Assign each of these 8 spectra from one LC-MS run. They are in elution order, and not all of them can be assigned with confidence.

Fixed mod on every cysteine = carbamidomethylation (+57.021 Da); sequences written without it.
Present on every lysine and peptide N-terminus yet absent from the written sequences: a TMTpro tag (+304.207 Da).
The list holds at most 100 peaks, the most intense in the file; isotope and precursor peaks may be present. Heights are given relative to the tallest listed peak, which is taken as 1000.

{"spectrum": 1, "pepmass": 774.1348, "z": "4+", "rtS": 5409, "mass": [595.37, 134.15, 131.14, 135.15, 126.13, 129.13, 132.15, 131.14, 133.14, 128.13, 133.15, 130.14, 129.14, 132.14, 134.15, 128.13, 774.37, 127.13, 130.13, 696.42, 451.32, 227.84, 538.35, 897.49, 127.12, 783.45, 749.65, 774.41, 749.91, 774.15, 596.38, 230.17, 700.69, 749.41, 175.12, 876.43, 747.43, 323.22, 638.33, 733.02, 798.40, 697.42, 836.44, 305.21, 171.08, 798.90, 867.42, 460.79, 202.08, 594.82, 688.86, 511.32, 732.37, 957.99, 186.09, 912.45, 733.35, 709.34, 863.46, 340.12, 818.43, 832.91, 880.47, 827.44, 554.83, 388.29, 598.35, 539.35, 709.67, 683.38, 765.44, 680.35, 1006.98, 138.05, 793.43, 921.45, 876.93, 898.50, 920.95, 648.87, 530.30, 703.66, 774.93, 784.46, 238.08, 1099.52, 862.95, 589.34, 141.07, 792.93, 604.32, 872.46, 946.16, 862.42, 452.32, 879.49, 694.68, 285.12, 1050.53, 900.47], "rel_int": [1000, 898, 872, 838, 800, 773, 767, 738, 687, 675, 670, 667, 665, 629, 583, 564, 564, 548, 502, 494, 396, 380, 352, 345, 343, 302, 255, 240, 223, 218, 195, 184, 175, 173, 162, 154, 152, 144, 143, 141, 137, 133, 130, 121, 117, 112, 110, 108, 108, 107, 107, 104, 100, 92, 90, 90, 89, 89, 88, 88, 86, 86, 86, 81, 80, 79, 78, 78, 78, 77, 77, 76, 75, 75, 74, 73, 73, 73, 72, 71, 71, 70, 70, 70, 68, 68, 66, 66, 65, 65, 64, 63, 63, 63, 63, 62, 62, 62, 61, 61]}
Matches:
1. KNS[Phospho]TSSTSNSSAGNNANSTGSK 0.90
2. KNST[Phospho]SSTSNSSAGNNANSTGSK 0.05
Explained intensity: 79%
Measured neutral mass: 3092.510 Da
Ion assignments (top candidate): reporter = 126.13 | reporter = 127.12 | reporter = 127.13 | reporter = 128.13 | reporter = 128.13 | reporter = 129.13 | reporter = 129.14 | reporter = 130.13 | reporter = 130.14 | reporter = 131.14 | reporter = 131.14 | reporter = 132.14 | reporter = 132.15 | reporter = 133.14 | reporter = 133.15 | reporter = 134.15 | reporter = 134.15 | reporter = 135.15 | internal NA = 186.09 | internal SN = 202.08 | cleaved tag = 305.21 | y1 = 451.32 | y1+i = 452.32 | b3-H3PO4(2+) = 460.79 | b4-H3PO4(2+) = 511.32 | y2 = 538.35 | y2+i = 539.35 | b5-H3PO4(2+) = 554.83 | b5-H2O(2+) = 594.82 | y3 = 595.37 | y3+i = 596.38 | b6-H3PO4(2+) = 598.35 | b6-H2O(2+) = 638.33 | b7-H3PO4(2+) = 648.87 | b7-H2O(2+) = 688.86 | y4 = 696.42 | y4+i = 697.42 | b8-H2O(2+) = 732.37 | b9-H3PO4(2+) = 749.41 | b9-H3PO4(2+)+i = 749.91 | y5-H2O = 765.44 | y5 = 783.45 | y5+i = 784.46 | b10-H3PO4(2+) = 792.93 | b10-H3PO4(2+)+i = 793.43 | b9(2+) = 798.40 | b9(2+)+i = 798.90 | b10-H2O(2+) = 832.91 | b11-H3PO4(2+) = 836.44 | b11-H2O(2+) = 876.43 | b11-H2O(2+)+i = 876.93 | y6-H2O = 879.49 | y6-NH3 = 880.47 | y6 = 897.49 | y6+i = 898.50 | b13-H3PO4(2+) = 900.47 | b12(2+) = 920.95 | b12(2+)+i = 921.45

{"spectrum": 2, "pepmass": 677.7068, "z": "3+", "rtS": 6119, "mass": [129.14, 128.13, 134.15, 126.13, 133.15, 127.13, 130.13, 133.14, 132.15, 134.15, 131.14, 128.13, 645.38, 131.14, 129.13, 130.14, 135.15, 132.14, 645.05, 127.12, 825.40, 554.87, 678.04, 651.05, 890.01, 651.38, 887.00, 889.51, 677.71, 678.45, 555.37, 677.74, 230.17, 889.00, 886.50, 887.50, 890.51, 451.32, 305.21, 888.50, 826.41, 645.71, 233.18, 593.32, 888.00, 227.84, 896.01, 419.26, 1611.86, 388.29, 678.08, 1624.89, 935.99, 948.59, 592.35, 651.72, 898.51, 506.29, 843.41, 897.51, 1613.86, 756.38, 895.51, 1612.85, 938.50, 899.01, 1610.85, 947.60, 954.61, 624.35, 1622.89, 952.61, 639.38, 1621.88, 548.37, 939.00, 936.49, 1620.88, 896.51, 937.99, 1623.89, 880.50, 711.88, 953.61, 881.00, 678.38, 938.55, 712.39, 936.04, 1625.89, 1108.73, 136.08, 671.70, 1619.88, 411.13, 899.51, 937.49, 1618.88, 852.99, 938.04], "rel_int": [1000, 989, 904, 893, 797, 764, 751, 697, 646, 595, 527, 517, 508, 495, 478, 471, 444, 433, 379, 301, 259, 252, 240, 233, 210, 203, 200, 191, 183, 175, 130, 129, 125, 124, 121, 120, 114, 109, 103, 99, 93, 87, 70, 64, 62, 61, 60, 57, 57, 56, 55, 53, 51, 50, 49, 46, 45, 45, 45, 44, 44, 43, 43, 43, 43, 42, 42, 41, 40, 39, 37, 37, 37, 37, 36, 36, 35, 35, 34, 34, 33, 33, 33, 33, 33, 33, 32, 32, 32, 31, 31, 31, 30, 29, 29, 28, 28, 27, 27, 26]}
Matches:
1. NSSYS[Phospho]PQKK 0.99
Explained intensity: 78%
Measured neutral mass: 2030.099 Da
Ion assignments: reporter = 126.13 | reporter = 127.12 | reporter = 127.13 | reporter = 128.13 | reporter = 128.13 | reporter = 129.13 | reporter = 129.14 | reporter = 130.13 | reporter = 130.14 | reporter = 131.14 | reporter = 131.14 | reporter = 132.14 | reporter = 132.15 | reporter = 133.14 | reporter = 133.15 | reporter = 134.15 | reporter = 134.15 | reporter = 135.15 | imm(Y) = 136.08 | cleaved tag = 305.21 | b1 = 419.26 | y1 = 451.32 | b2 = 506.29 | y4(2+) = 554.87 | y4(2+)+i = 555.37 | b3 = 593.32 | prec-H3PO4(3+) = 645.05 | prec-H3PO4(3+)+i = 645.38 | prec-H3PO4(3+)+2i = 645.71 | prec-H2O(3+) = 671.70 | prec(3+) = 677.71 | prec(3+)+i = 678.04 | prec(3+)+2i = 678.38 | b4 = 756.38 | b5-H3PO4 = 825.40 | b5-H3PO4+i = 826.41 | y4 = 1108.73

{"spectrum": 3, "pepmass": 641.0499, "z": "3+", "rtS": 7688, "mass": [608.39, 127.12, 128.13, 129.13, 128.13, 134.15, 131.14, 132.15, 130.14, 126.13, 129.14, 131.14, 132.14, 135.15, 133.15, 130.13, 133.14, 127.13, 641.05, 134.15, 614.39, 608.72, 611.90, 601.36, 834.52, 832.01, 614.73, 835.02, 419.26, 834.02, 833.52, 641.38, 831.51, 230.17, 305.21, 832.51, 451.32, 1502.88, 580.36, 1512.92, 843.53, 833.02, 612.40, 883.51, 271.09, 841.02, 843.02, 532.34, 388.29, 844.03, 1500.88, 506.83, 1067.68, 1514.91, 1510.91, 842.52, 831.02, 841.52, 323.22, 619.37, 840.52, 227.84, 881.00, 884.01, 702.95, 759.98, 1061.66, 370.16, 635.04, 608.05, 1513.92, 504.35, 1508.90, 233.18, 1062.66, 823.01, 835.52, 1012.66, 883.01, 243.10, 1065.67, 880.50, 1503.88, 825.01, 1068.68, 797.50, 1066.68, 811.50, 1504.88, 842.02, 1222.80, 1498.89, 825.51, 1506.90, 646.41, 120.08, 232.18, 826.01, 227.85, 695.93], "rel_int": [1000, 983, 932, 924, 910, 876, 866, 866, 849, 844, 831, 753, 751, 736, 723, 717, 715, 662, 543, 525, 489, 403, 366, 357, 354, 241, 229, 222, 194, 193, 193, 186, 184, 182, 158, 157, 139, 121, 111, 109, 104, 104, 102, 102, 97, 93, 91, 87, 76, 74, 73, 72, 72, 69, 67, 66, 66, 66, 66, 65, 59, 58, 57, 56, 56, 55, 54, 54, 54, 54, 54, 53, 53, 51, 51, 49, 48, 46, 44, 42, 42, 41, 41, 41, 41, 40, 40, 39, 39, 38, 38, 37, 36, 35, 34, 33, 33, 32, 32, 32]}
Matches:
1. NIS[Phospho]PIKEK 0.99
Explained intensity: 78%
Measured neutral mass: 1920.128 Da
Ion assignments: reporter = 126.13 | reporter = 127.12 | reporter = 127.13 | reporter = 128.13 | reporter = 128.13 | reporter = 129.13 | reporter = 129.14 | reporter = 130.13 | reporter = 130.14 | reporter = 131.14 | reporter = 131.14 | reporter = 132.14 | reporter = 132.15 | reporter = 133.14 | reporter = 133.15 | reporter = 134.15 | reporter = 134.15 | reporter = 135.15 | cleaved tag = 305.21 | b1 = 419.26 | y1 = 451.32 | a2 = 504.35 | y3(2+) = 506.83 | b2 = 532.34 | y2 = 580.36 | b3-H3PO4 = 601.36 | prec-H3PO4(3+) = 608.39 | prec-H3PO4(3+)+i = 608.72 | y5(2+) = 611.90 | y5(2+)+i = 612.40 | prec-H2O(3+) = 635.04 | prec(3+) = 641.05 | prec(3+)+i = 641.38 | y6-H3PO4(2+) = 646.41 | y7-H3PO4(2+) = 702.95 | b5-H3PO4 = 811.50 | y3 = 1012.66 | y5 = 1222.80 | y7 = 1502.88 | y7+i = 1503.88 | y7+2i = 1504.88

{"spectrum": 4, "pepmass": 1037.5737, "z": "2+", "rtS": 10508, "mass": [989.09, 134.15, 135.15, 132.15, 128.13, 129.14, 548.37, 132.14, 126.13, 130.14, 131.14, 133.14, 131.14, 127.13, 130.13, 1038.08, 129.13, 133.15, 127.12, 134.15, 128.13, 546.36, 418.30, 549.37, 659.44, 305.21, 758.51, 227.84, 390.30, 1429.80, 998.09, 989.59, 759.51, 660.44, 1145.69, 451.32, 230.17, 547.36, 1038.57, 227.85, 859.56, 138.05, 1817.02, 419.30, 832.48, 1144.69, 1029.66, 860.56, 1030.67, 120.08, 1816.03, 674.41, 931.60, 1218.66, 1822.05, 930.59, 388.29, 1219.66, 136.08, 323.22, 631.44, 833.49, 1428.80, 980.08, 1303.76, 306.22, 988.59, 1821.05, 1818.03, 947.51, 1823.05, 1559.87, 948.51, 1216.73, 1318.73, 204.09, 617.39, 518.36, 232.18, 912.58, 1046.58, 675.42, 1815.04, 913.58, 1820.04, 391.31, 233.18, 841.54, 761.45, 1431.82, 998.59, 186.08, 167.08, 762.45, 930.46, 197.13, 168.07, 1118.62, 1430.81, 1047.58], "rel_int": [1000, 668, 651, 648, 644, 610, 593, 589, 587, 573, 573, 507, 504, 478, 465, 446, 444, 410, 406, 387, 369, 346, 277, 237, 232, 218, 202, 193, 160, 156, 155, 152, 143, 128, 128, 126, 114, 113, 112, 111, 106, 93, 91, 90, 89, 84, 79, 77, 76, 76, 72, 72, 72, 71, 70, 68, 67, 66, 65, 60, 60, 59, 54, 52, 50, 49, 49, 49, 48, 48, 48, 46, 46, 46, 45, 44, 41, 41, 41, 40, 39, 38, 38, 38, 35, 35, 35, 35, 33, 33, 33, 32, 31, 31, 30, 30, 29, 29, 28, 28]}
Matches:
1. IQIVTAVDASGS[Phospho]PK 0.98
Explained intensity: 78%
Measured neutral mass: 2073.133 Da
Ion assignments: reporter = 126.13 | reporter = 127.12 | reporter = 127.13 | reporter = 128.13 | reporter = 128.13 | reporter = 129.13 | reporter = 129.14 | reporter = 130.13 | reporter = 130.14 | reporter = 131.14 | reporter = 131.14 | reporter = 132.14 | reporter = 132.15 | reporter = 133.14 | reporter = 133.15 | reporter = 134.15 | reporter = 134.15 | reporter = 135.15 | cleaved tag = 305.21 | cleaved tag+i = 306.22 | a1 = 390.30 | a1+i = 391.31 | b1 = 418.30 | b1+i = 419.30 | y1 = 451.32 | a2 = 518.36 | b2 = 546.36 | b2+i = 547.36 | y2 = 548.37 | y2+i = 549.37 | y3-H3PO4 = 617.39 | a3 = 631.44 | b3 = 659.44 | b3+i = 660.44 | y4-H3PO4 = 674.41 | y4-H3PO4+i = 675.42 | b4 = 758.51 | b4+i = 759.51 | y5-H3PO4 = 761.45 | y5-H3PO4+i = 762.45 | y6-H3PO4 = 832.48 | y6-H3PO4+i = 833.49 | b5-H2O = 841.54 | b5 = 859.56 | b5+i = 860.56 | b6-H2O = 912.58 | b6-H2O+i = 913.58 | y6 = 930.46 | b6 = 930.59 | b6+i = 931.60 | y7-H3PO4 = 947.51 | y7-H3PO4+i = 948.51 | prec-H3PO4(2+) = 988.59 | b7 = 1029.66 | b7+i = 1030.67 | y8-H3PO4 = 1046.58 | y8-H3PO4+i = 1047.58 | b8 = 1144.69 | y10-H3PO4 = 1218.66 | y10-H3PO4+i = 1219.66 | b12-H3PO4 = 1428.80

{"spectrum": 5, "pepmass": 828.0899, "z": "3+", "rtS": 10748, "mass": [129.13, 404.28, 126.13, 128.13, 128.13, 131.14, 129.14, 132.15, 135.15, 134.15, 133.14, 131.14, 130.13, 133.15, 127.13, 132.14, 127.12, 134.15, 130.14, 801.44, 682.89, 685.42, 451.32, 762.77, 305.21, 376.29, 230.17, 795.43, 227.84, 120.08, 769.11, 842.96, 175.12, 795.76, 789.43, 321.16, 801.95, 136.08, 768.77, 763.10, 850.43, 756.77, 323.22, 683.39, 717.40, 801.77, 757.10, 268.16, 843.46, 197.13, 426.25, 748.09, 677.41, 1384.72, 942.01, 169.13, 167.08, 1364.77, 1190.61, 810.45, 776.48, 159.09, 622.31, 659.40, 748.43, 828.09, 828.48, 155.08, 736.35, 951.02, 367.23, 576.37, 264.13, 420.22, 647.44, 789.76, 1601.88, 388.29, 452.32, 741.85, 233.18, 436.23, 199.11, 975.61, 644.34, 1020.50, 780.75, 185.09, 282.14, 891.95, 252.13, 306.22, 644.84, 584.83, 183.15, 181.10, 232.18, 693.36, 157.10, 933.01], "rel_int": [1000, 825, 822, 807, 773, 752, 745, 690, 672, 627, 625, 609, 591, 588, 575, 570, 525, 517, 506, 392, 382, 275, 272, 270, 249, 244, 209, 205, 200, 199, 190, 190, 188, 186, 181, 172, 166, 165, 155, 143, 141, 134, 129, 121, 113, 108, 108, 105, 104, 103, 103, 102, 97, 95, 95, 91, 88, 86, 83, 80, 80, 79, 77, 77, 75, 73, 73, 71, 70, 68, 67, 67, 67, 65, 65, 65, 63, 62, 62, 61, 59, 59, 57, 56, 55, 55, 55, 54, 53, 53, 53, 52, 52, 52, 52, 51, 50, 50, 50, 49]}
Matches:
1. VPTT[Phospho]PAS[Phospho]PVKNWGGFR 0.95
2. VPT[Phospho]TPAS[Phospho]PVKNWGGFR 0.05
Explained intensity: 75%
Measured neutral mass: 2481.248 Da
Ion assignments (top candidate): imm(F) = 120.08 | reporter = 126.13 | reporter = 127.12 | reporter = 127.13 | reporter = 128.13 | reporter = 128.13 | reporter = 129.13 | reporter = 129.14 | reporter = 130.13 | reporter = 130.14 | reporter = 131.14 | reporter = 131.14 | reporter = 132.14 | reporter = 132.15 | reporter = 133.14 | reporter = 133.15 | reporter = 134.15 | reporter = 134.15 | reporter = 135.15 | imm(W) = 159.09 | y1 = 175.12 | cleaved tag = 305.21 | cleaved tag+i = 306.22 | a1 = 376.29 | b1 = 404.28 | y4 = 436.23 | y7(2+) = 584.83 | y5 = 622.31 | y9(2+) = 682.89 | y9(2+)+i = 683.39 | b4-H3PO4 = 685.42 | y10-H3PO4(2+) = 717.40 | y6 = 736.35 | prec-H3PO4(3+) = 795.43 | prec-H3PO4(3+)+i = 795.76 | y12-H3PO4(2+) = 801.44 | y12-H3PO4(2+)+i = 801.95 | prec(3+) = 828.09 | y12(2+) = 850.43 | y13-H3PO4(2+) = 891.95 | b7-H3PO4 = 1020.50 | y9 = 1364.77 | y12-H3PO4 = 1601.88

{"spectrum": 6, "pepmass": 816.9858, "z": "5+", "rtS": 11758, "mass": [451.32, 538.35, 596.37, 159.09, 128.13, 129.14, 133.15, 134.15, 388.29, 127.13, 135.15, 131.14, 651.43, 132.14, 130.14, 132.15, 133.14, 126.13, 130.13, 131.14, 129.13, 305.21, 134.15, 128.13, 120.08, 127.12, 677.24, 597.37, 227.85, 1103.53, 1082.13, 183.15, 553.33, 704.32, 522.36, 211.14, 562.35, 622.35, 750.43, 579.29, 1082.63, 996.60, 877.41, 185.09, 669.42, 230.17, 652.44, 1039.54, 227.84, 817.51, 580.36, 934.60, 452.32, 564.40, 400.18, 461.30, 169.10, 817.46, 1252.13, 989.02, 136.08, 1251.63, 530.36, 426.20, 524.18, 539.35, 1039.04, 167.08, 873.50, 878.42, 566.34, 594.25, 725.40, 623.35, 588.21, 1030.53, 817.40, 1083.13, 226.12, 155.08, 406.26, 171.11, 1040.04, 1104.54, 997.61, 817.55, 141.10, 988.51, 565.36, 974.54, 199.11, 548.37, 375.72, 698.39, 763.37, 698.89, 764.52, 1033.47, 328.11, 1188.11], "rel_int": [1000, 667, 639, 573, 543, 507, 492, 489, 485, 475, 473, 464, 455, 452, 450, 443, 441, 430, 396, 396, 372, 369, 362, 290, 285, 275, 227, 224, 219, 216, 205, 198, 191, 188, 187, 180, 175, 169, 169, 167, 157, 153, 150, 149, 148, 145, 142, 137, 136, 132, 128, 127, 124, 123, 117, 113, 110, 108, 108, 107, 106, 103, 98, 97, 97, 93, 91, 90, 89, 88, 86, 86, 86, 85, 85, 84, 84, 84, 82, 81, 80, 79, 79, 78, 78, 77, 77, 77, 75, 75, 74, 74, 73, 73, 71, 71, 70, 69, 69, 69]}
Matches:
1. CNPSNSS[Phospho]PSSAACAPSCAGDLPLPSNTPTFSIK 0.55
2. CNPSNS[Phospho]SPSSAACAPSCAGDLPLPSNTPTFSIK 0.15
3. CNPSNSSPSS[Phospho]AACAPSCAGDLPLPSNTPTFSIK 0.05
Measured neutral mass: 4079.893 Da
Ion assignments (top candidate): imm(F) = 120.08 | reporter = 126.13 | reporter = 127.12 | reporter = 127.13 | reporter = 128.13 | reporter = 128.13 | reporter = 129.13 | reporter = 129.14 | reporter = 130.13 | reporter = 130.14 | reporter = 131.14 | reporter = 131.14 | reporter = 132.14 | reporter = 132.15 | reporter = 133.14 | reporter = 133.15 | reporter = 134.15 | reporter = 134.15 | reporter = 135.15 | cleaved tag = 305.21 | internal PSNT = 400.18 | y1 = 451.32 | y1+i = 452.32 | y2 = 564.40 | b2 = 579.29 | internal PSCAGD = 588.21 | y3 = 651.43 | y3+i = 652.44 | y10(2+) = 698.39 | y10(2+)+i = 698.89 | b4 = 763.37 | b5 = 877.41 | b5+i = 878.42 | y6 = 996.60 | y6+i = 997.61 | b7-H3PO4 = 1033.47

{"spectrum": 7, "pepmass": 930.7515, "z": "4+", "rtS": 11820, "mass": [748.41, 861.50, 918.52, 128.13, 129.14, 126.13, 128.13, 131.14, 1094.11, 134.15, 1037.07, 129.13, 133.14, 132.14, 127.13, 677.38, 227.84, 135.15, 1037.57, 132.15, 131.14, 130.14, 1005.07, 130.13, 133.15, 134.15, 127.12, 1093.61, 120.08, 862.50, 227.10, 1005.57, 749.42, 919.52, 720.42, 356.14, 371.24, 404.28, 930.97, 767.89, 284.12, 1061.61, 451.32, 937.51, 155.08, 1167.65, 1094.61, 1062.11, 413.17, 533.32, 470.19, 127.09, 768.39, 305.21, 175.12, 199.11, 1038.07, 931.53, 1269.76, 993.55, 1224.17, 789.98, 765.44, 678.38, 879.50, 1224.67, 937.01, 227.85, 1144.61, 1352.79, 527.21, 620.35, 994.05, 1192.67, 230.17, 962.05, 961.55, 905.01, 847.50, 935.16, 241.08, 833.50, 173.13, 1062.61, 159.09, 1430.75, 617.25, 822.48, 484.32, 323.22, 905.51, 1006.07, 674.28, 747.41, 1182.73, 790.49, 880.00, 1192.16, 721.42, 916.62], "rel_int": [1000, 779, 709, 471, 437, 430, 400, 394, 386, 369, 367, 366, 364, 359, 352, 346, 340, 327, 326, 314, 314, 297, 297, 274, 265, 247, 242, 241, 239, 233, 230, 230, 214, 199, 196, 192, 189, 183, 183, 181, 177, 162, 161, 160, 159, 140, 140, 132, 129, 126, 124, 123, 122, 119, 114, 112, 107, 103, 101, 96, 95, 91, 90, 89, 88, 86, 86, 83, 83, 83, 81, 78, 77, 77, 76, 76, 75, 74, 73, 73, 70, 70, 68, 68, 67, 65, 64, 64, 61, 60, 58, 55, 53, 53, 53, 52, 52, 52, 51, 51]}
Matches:
1. VESGALGPEENFLSLDDILM[Oxidation]SHEKLPVR 0.99
Explained intensity: 88%
Measured neutral mass: 3718.977 Da
Ion assignments: imm(F) = 120.08 | reporter = 126.13 | internal GP-CO = 127.09 | reporter = 127.12 | reporter = 127.13 | reporter = 128.13 | reporter = 128.13 | reporter = 129.13 | reporter = 129.14 | reporter = 130.13 | reporter = 130.14 | reporter = 131.14 | reporter = 131.14 | reporter = 132.14 | reporter = 132.15 | reporter = 133.14 | reporter = 133.15 | reporter = 134.15 | reporter = 134.15 | reporter = 135.15 | internal GP = 155.08 | y1 = 175.12 | internal PE-CO = 199.11 | internal PE = 227.10 | internal GPE = 284.12 | cleaved tag = 305.21 | internal PEE = 356.14 | y3 = 371.24 | b1 = 404.28 | internal GPEE = 413.17 | internal PEEN = 470.19 | y4 = 484.32 | b2 = 533.32 | internal PEENF = 617.25 | b3 = 620.35 | b4 = 677.38 | b4+i = 678.38 | a5 = 720.42 | a5+i = 721.42 | b5 = 748.41 | b5+i = 749.42 | y10(2+) = 765.44 | a6 = 833.50 | y12-CH4SO(2+) = 847.50 | b6 = 861.50 | b6+i = 862.50 | y12(2+) = 879.50 | y12(2+)+i = 880.00 | y13-CH4SO(2+) = 905.01 | y13-CH4SO(2+)+i = 905.51 | y5 = 916.62 | b7 = 918.52 | b7+i = 919.52 | y13(2+) = 937.01 | y13(2+)+i = 937.51 | y14-CH4SO(2+) = 961.55 | y14-CH4SO(2+)+i = 962.05 | y14(2+) = 993.55 | y14(2+)+i = 994.05 | y15-CH4SO(2+) = 1005.07 | y15-CH4SO(2+)+i = 1005.57 | y15-CH4SO(2+)+2i = 1006.07 | y15(2+) = 1037.07 | y15(2+)+i = 1037.57 | y15(2+)+2i = 1038.07 | y16-CH4SO(2+) = 1061.61 | y16-CH4SO(2+)+i = 1062.11 | y16-CH4SO(2+)+2i = 1062.61 | y16(2+) = 1093.61 | y16(2+)+i = 1094.11 | y16(2+)+2i = 1094.61 | b9 = 1144.61 | y7 = 1182.73 | y18-CH4SO(2+) = 1192.16 | y18-CH4SO(2+)+i = 1192.67 | y18(2+) = 1224.17 | y18(2+)+i = 1224.67 | y8 = 1269.76 | y9-CH4SO = 1352.79

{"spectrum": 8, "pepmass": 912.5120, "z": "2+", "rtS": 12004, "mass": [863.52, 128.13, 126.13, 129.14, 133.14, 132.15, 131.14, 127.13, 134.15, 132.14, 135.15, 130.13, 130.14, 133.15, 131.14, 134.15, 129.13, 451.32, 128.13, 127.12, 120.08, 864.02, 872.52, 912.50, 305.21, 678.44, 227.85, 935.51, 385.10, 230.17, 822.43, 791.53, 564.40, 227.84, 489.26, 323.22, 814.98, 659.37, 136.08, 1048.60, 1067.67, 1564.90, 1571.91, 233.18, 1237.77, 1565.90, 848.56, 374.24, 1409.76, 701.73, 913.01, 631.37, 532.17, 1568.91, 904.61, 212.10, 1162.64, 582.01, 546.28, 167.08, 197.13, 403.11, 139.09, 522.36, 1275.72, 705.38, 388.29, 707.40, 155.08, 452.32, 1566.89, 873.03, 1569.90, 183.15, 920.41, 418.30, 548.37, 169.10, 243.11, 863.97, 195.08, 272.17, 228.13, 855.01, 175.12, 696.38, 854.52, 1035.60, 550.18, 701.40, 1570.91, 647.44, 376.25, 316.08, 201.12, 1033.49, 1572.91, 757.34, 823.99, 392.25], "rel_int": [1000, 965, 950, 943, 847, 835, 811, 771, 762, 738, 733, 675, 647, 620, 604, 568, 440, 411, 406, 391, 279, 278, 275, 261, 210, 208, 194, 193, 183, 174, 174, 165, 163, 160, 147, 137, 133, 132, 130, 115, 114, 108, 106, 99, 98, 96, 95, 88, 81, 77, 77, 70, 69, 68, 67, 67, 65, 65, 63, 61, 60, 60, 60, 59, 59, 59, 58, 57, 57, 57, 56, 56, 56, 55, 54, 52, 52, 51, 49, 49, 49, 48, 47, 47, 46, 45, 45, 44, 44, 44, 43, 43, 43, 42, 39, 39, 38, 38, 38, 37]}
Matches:
1. S[Phospho]DGIYIINLK 0.99
Explained intensity: 80%
Measured neutral mass: 1823.009 Da
Ion assignments: reporter = 126.13 | reporter = 127.12 | reporter = 127.13 | reporter = 128.13 | reporter = 128.13 | reporter = 129.13 | reporter = 129.14 | reporter = 130.13 | reporter = 130.14 | reporter = 131.14 | reporter = 131.14 | reporter = 132.14 | reporter = 132.15 | reporter = 133.14 | reporter = 133.15 | reporter = 134.15 | reporter = 134.15 | reporter = 135.15 | imm(Y) = 136.08 | internal IN = 228.13 | cleaved tag = 305.21 | y1 = 451.32 | y1+i = 452.32 | b2-H3PO4 = 489.26 | b3-H3PO4 = 546.28 | y2 = 564.40 | b4-H3PO4 = 659.37 | y3 = 678.44 | b4 = 757.34 | y4 = 791.53 | b5-H3PO4 = 822.43 | prec-H3PO4(2+) = 863.52 | prec-H3PO4(2+)+i = 864.02 | y5 = 904.61 | prec(2+) = 912.50 | prec(2+)+i = 913.01 | b5 = 920.41 | b6-H3PO4 = 935.51 | b6 = 1033.49 | b7-H3PO4 = 1048.60 | y6 = 1067.67 | b8-H3PO4 = 1162.64 | y8 = 1237.77 | b9-H3PO4 = 1275.72

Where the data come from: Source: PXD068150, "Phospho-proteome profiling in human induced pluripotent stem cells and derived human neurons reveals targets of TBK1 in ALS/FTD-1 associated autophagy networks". Taxon: Homo sapiens. Experimental condition: method: TMTpro 18-plex, Orbitrap HCD MS2. For digestion, trypsin was used. For these spectra the fragmentation method was HCD.